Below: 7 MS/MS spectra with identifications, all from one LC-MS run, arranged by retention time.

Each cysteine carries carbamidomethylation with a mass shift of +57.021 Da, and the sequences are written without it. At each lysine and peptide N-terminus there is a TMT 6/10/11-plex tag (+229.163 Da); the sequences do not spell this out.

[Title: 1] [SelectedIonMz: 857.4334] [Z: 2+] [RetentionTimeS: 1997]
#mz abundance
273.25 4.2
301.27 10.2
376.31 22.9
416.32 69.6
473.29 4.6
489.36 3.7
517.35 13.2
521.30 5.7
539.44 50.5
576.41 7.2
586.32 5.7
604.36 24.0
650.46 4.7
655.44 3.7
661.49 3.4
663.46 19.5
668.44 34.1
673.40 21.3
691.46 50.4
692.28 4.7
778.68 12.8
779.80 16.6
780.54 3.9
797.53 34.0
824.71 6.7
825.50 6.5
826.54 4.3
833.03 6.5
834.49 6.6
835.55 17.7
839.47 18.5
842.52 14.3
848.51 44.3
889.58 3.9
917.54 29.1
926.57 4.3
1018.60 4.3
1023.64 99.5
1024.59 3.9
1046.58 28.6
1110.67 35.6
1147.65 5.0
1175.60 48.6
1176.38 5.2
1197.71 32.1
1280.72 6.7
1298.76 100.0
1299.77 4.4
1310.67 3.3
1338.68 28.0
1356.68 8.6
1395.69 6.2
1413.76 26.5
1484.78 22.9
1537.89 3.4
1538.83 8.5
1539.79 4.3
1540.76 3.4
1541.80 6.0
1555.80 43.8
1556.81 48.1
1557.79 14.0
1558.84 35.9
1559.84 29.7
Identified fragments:
376.31	y1
539.44	y2
668.44	y3
797.53	y4
926.57	y5
1023.64	y6
1110.67	y7
1197.71	y8
1298.76	y9
1413.76	y10
301.27	b1
416.32	b2
517.35	b3
604.36	b4
691.46	b5
917.54	b7
1046.58	b8
1175.60	b9
1338.68	b10
650.46	y3-H2O
780.54	y4-NH3
1280.72	y9-H2O
1395.69	y10-H2O
586.32	b4-H2O
673.40	b5-H2O
273.25	a1
489.36	a3
576.41	a4
663.46	a5
889.58	a7
1018.60	a8
1147.65	a9
1310.67	a10
848.51	prec-H2O(2+)
692.28	b5 iso1
1024.59	y6 iso1
1299.77	y9 iso1
Assignment: ADTSSPEEEYK, 99%
Intensity explained: 71%; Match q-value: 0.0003; Observed mass: 1712.852 Da

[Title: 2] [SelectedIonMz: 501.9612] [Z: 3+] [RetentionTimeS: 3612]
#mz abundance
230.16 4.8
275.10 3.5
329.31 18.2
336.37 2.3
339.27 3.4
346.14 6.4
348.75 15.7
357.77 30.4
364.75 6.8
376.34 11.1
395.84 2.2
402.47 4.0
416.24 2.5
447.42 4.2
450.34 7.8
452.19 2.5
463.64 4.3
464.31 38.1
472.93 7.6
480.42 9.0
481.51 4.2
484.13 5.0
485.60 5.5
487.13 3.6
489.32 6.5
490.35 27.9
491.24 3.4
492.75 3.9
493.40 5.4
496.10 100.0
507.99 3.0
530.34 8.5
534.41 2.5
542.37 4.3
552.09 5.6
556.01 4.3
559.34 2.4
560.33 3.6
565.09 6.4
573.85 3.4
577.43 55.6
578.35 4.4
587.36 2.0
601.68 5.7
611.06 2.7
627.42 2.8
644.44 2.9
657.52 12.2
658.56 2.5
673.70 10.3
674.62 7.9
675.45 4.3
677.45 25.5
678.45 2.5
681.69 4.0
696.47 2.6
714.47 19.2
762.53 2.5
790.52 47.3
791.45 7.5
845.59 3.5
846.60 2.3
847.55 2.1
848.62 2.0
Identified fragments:
376.34	y1
490.35	y2
577.43	y3
714.47	y4
357.77	y4(2+)
416.24	b2
530.34	b3
677.45	b4
790.52	b5
464.31	b6(2+)
559.34	y3-H2O
560.33	y3-NH3
348.75	y4-H2O(2+)
496.10	prec-H2O(3+)
491.24	y2 iso1
578.35	y3 iso1
678.45	b4 iso1
791.45	b5 iso1
Assignment: SVNFLHSNK, 99%
Intensity explained: 64%; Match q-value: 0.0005; Observed mass: 1502.862 Da

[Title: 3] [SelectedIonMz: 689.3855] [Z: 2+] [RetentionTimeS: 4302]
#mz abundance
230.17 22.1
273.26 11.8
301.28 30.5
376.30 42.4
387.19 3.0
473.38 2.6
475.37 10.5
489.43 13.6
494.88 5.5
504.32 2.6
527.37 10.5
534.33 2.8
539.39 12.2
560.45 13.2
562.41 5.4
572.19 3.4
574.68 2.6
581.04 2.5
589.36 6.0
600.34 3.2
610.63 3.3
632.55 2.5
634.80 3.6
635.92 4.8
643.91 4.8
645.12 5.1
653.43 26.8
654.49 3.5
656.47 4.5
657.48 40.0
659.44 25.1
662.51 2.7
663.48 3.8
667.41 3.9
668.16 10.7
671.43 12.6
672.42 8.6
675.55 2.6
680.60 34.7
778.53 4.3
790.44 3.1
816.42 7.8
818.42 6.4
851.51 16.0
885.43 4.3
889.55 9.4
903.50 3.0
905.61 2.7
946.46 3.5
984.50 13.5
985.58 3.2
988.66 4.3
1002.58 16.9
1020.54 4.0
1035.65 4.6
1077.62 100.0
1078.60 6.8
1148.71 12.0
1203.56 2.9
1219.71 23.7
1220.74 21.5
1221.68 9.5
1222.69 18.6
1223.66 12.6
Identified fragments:
376.30	y1
489.43	y2
560.45	y3
851.51	y5
1077.62	y7
539.39	y7(2+)
301.28	b1
527.37	b3
818.42	b5
889.55	b6
1002.58	b7
984.50	b7-H2O
273.26	a1
659.44	a4
790.44	a5
680.60	prec-H2O(2+)
985.58	b7-H2O iso1
1078.60	y7 iso1
Assignment: APECMALK, 95%
Intensity explained: 51%; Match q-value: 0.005; Observed mass: 1376.756 Da

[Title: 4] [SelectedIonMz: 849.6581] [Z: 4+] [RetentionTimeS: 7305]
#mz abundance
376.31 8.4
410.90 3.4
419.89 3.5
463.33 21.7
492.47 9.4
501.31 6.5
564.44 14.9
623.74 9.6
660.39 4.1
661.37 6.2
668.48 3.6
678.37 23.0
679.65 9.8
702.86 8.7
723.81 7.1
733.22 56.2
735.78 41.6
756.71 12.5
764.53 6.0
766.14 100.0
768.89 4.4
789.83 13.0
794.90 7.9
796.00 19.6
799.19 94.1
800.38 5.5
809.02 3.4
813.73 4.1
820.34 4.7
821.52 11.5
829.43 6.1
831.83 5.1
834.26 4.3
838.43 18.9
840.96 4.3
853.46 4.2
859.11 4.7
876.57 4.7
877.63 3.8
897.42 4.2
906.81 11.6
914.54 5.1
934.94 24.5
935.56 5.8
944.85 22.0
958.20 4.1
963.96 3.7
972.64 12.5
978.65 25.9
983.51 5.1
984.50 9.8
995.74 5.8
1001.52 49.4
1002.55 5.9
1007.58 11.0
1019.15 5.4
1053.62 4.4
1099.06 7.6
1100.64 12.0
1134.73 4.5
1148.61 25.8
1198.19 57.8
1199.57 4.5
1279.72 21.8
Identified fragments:
376.31	y1
463.33	y2
564.44	y3
678.37	y4
838.43	y5
419.89	y5(2+)
1001.52	y6
501.31	y6(2+)
1100.64	y7
1199.57	y8
764.53	y11(2+)
668.48	b4
876.57	b6
723.81	b10(2+)
809.02	b12(2+)
934.94	b14(2+)
623.74	b14(3+)
1019.15	b16(2+)
1099.06	b17(2+)
733.22	b17(3+)
1148.61	b18(2+)
766.14	b18(3+)
1198.19	b19(2+)
799.19	b19(3+)
1279.72	b20(2+)
906.81	b21(3+)
944.85	b22(3+)
978.65	b23(3+)
1007.58	b24(3+)
660.39	y4-H2O
661.37	y4-NH3
820.34	y5-H2O
984.50	y6-NH3
1002.55	y6 iso1
Assignment: DLPIHACSYCGIHDPACVVYCNTSK, 99%
Intensity explained: 74%; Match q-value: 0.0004; Observed mass: 3394.603 Da

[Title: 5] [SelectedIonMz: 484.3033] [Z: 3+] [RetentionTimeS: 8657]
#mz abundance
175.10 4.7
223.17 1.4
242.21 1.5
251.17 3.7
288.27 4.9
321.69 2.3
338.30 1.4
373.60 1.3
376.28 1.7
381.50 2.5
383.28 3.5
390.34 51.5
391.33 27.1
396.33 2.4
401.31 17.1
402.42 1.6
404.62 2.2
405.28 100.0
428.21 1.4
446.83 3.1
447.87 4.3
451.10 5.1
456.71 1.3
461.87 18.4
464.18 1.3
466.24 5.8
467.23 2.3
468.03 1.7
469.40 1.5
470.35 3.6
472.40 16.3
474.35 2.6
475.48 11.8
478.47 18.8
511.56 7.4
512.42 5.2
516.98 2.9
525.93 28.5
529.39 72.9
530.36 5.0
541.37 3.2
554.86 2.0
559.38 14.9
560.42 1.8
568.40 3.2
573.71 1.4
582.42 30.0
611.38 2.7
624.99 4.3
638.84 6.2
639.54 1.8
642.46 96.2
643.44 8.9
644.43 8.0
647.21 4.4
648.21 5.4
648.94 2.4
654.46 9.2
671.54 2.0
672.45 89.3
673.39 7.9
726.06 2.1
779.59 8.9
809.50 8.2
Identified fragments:
175.10	y1
288.27	y2
401.31	y3
529.39	y4
642.46	y5
779.59	y6
390.34	y6(2+)
446.83	y7(2+)
472.40	b2
559.38	b3
672.45	b4
809.50	b5
405.28	b5(2+)
461.87	b6(2+)
525.93	b7(2+)
582.42	b8(2+)
638.84	b9(2+)
383.28	y3-H2O
541.37	b3-H2O
654.46	b4-H2O
478.47	prec-H2O(3+)
402.42	y3 iso1
530.36	y4 iso1
560.42	b3 iso1
643.44	y5 iso1
673.39	b4 iso1
Assignment: LESLHLQLIR, 99%
Intensity explained: 81%; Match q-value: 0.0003; Observed mass: 1449.888 Da

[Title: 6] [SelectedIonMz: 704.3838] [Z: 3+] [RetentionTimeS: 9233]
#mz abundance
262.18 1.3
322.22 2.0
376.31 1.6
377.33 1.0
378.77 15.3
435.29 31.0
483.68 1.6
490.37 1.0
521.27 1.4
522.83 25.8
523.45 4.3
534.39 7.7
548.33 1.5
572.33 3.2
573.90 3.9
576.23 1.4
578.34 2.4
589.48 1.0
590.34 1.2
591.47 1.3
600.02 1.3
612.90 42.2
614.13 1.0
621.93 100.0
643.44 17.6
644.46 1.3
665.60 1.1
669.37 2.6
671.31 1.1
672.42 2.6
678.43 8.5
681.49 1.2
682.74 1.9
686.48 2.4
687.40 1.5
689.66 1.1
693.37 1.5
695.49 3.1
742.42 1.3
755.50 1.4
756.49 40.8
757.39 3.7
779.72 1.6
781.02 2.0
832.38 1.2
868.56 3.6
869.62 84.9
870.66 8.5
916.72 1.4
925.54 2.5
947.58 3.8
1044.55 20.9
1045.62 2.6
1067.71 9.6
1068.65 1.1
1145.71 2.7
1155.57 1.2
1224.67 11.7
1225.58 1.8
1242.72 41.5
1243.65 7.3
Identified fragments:
947.58	y8
1044.55	y9
522.83	y9(2+)
1145.71	y10
1242.72	y11
621.93	y11(2+)
678.43	y12(2+)
572.33	b4
643.44	b5
756.49	b6
378.77	b6(2+)
869.62	b7
435.29	b7(2+)
1067.71	b9
534.39	b9(2+)
925.54	b16(2+)
672.42	y6-H2O
1224.67	y11-H2O
612.90	y11-H2O(2+)
669.37	y12-H2O(2+)
644.46	b5 iso1
757.39	b6 iso1
870.66	b7 iso1
1045.62	y9 iso1
1068.65	b9 iso1
1225.58	y11-H2O iso1
1243.65	y11 iso1
Assignment: EAAAALLPTPPCESLVSR, 90%
Intensity explained: 90%; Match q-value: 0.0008; Observed mass: 2110.130 Da

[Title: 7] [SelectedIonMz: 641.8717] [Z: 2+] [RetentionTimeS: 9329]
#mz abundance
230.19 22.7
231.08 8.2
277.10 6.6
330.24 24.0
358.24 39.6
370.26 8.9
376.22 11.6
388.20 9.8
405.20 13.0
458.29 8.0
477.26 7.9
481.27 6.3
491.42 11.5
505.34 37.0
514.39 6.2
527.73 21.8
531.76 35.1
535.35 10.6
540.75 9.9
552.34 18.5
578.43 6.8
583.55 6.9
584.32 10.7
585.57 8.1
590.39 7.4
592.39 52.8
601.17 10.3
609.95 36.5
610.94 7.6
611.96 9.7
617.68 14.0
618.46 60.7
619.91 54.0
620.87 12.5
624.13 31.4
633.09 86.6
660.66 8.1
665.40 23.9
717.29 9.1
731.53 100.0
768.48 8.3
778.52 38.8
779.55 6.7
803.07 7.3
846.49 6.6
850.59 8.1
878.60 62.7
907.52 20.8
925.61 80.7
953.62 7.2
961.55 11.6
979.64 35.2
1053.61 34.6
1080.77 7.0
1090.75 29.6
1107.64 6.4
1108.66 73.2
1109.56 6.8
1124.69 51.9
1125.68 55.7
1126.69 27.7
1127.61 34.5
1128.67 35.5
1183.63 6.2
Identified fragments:
405.20	y3
552.34	y4
665.40	y5
778.52	y6
925.61	y7
358.24	b1
505.34	b2
618.46	b3
731.53	b4
878.60	b5
979.64	b6
1108.66	b7
388.20	y3-NH3
535.35	y4-NH3
907.52	y7-H2O
961.55	b6-H2O
1090.75	b7-H2O
330.24	a1
477.26	a2
590.39	a3
850.59	a5
1080.77	a7
633.09	prec-H2O(2+)
779.55	y6 iso1
1109.56	b7 iso1
Assignment: QFLLFTER, 99%
Intensity explained: 53%; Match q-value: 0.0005; Observed mass: 1281.729 Da

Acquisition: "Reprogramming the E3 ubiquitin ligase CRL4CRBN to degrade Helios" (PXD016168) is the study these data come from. Organism: Homo sapiens. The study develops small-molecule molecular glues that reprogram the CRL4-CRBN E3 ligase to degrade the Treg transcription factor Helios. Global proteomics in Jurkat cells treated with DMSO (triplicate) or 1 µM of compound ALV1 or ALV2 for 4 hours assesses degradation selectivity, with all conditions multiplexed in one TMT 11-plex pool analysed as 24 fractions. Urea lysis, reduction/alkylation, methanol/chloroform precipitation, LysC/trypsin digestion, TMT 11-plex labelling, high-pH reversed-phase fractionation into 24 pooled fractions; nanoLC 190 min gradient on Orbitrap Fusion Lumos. Conditions of this sample: run type: fraction series; strain: Jurkat; material: cells; health: T-cell acute lymphoblastic leukemia cell line; time: 4 hours; tmt channels: vehicle (DMSO) x3, ALV1 1 µM, ALV2 1 µM; fraction: 13. Digested with trypsin. Acquired on Orbitrap Fusion Lumos with CID. Fragment tolerance: 0.5 m/z.